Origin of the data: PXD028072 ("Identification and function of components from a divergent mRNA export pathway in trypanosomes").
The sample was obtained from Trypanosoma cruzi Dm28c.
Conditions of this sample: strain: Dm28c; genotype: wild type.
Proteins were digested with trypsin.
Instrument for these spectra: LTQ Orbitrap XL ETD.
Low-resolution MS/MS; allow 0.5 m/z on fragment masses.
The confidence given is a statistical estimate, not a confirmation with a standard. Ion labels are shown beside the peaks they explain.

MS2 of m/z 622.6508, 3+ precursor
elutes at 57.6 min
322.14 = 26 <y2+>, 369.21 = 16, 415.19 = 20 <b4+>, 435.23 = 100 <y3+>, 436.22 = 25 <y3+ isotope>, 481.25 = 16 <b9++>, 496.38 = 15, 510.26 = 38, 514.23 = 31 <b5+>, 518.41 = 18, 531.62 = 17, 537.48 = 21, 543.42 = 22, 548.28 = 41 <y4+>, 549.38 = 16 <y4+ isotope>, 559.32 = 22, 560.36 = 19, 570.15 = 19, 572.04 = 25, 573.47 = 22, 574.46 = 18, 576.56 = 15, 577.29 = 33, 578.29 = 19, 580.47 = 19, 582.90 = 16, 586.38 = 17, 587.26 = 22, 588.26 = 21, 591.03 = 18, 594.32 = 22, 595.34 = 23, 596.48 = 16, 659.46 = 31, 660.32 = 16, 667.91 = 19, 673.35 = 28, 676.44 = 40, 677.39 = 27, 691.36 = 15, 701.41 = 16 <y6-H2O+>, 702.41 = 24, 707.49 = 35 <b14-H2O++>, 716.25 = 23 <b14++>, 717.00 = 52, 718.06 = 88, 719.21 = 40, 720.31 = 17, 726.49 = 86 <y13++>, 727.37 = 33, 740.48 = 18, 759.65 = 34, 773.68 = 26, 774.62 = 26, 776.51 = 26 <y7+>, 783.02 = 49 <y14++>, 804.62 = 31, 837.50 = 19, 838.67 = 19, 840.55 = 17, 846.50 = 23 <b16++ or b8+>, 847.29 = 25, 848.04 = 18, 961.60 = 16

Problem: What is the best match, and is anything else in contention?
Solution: GDEIVKGFDEGNGLLFR, 0.99

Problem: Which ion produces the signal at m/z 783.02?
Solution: The ion y14++ accounts for m/z 783.02: the last 14 residues (IVKGFDEGNGLLFR), charge 2+.

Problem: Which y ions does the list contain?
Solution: y2, y3, y4, y7, y13 and y14.

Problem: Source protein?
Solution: DUF1935 domain-containing protein (C3747_133g211c, A0A2V2WC84), residues 23 to 39 (shared; other genes: 1).

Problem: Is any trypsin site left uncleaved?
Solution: 1 found, after K6.